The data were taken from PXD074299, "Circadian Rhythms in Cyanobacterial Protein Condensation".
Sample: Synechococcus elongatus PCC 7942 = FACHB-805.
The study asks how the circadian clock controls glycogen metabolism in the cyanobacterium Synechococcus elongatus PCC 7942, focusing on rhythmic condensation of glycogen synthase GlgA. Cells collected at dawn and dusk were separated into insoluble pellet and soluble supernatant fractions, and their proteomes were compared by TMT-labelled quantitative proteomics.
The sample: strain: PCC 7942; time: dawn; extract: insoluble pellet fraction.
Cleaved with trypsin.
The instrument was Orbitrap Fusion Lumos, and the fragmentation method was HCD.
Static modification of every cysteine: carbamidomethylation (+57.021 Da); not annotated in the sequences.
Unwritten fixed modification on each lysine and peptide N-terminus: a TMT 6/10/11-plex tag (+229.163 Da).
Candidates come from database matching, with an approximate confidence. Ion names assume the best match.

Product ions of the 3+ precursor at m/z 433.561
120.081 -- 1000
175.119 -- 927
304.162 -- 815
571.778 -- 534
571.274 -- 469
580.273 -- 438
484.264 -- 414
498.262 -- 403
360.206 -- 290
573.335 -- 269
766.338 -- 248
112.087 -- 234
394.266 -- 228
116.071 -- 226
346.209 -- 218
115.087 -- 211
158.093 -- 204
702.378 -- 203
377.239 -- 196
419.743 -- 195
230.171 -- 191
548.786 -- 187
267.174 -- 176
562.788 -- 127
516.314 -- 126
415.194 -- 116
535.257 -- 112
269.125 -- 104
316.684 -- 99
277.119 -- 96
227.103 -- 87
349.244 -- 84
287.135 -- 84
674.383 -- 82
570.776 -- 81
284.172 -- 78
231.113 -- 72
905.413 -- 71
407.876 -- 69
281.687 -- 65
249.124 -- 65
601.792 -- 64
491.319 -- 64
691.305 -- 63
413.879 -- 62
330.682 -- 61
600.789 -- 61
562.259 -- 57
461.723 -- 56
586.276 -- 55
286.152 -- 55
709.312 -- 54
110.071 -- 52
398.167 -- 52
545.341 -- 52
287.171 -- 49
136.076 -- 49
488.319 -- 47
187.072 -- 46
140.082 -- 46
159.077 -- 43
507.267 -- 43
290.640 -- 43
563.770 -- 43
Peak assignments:
- y1 +R, 175.119
- y2 +E, 304.162
- y4 +FE, 580.273
- y4++, 290.640
- y5 +E, 709.312
- y6 +G, 766.338
- y7++ +R, 461.723
- b1 +F, 377.239
- b2++ +R, 267.174
- b4++ +GE, 360.206
- b6++ +FE, 498.262
- b7++ +E, 562.788
- y1-NH3, 158.093
- y2-H2O, 286.152
- y2-NH3, 287.135
- y3-H2O, 415.194
- y4-H2O, 562.259
- y5-H2O, 691.305
- y7-NH3, 905.413
- b2-NH3, 516.314
- b3-NH3, 573.335
- b3-NH3++, 287.171
- b4-NH3, 702.378
- a1, 349.244
- GE-CO internal, 159.077
- GE internal, 187.072
- EF-CO internal, 249.124
- EF internal, 277.119
- immonium R-NH3, 112.087
- immonium F, 120.081
- whole tag, 230.171
Top hit: FRGEFEER, confident
Mods: only the fixed ones
Molecular formula: C55[13C]4H88N15[15N]O17
Bonds covered: 6 of 7
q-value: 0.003
Observed mass: 1297.661 Da
Order taken from the database: F5-E6